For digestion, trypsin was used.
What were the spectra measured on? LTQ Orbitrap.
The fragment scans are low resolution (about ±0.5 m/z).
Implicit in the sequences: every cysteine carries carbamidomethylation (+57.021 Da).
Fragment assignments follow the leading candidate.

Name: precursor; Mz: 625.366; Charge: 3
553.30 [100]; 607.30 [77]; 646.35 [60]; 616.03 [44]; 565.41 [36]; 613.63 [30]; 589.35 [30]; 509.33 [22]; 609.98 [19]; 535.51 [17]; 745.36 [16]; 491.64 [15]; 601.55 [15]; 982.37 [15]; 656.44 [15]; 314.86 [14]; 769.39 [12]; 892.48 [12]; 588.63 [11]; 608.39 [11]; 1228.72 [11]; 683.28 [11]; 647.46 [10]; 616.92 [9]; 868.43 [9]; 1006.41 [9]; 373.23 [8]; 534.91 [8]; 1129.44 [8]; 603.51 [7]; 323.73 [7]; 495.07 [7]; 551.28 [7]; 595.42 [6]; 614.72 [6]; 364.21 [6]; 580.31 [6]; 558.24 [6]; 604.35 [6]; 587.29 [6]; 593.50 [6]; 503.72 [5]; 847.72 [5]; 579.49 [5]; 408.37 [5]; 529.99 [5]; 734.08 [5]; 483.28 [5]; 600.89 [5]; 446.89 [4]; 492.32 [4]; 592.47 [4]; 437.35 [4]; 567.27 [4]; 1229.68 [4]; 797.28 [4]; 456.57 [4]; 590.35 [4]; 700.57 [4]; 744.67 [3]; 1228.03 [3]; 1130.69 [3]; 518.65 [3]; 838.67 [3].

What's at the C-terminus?
Arginine, symbol R.

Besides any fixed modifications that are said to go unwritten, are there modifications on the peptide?
Yes, a heavy SILAC label on R4 and a heavy SILAC label on R16.

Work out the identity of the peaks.
323.73 y5++
373.23 y6++
408.37 y3+
446.89 y7++
491.64 b9++
503.72 y8++
509.33 y4+
553.30 y9++
565.41 b10++
609.98 y10++
646.35 y5+
647.46 y5+ 13C
656.44 b6+
683.28 b12++
734.08 b13++
745.36 y6+
769.39 b7+
868.43 b8+
892.48 y7+
1006.41 y8+
1228.72 b11+
1229.68 b11+ 13C

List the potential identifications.
APIR[Label:13C(6)]PDIVNFVHTNLR[Label:13C(6)]
ID confidence: 99%

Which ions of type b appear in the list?
b6, b7, b8, b9, b10, b11, b12 and b13.

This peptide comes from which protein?
Large ribosomal subunit protein uL4 (Rpl4, Q9D8E6), residues 30 to 45.

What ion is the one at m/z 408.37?
m/z 408.37 represents y3+, namely the last 3 residues (NLR), charge 1+.

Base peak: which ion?
It is y9++ at m/z 553.30: the last 9 residues (VNFVHTNLR), charge 2+.